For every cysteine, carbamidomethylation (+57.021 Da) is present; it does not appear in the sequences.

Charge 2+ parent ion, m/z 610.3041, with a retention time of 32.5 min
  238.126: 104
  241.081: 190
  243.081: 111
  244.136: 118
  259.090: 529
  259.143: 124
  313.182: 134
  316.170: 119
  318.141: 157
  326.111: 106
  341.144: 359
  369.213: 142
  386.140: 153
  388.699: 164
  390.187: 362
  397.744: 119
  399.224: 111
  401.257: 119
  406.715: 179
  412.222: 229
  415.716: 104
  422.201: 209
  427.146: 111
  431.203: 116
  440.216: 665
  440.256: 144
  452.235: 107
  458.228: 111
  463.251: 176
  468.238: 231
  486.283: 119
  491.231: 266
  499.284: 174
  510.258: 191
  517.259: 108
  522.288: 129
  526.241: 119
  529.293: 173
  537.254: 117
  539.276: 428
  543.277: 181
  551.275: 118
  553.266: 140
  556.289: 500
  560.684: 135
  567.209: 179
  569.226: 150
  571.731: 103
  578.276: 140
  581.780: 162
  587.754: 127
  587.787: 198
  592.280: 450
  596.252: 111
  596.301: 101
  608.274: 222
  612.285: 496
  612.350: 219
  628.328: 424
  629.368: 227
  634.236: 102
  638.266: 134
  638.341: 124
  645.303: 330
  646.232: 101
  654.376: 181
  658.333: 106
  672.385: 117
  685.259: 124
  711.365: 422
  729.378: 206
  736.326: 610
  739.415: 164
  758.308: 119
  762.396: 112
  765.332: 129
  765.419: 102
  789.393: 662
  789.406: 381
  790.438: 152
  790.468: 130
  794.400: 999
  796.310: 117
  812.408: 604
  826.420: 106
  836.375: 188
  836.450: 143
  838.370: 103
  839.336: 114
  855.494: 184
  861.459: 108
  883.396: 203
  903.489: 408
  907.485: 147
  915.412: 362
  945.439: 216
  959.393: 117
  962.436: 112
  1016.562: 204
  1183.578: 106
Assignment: EAASVVATTLEE
Match confidence: 0.80
Ions assigned: {"440.216": "b5-H2O", "812.408": "b9-H2O", "259.090": "y2-H2O", "592.280": "y5", "539.276": "b6-H2O", "628.328": "b7", "711.365": "b8-H2O", "390.187": "y3", "341.144": "b4-H2O", "645.303": "y6-H2O", "491.231": "y4", "729.378": "b8", "762.396": "y7", "458.228": "b5", "861.459": "y8"}

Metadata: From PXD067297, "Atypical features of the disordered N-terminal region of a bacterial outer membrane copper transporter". The biological source of the sample is Caulobacter vibrioides NA1000. The sample: strain: NA1000; medium: PYE. Proteins were subjected to digestion with trypsin. The measurements were made on timsTOF Pro.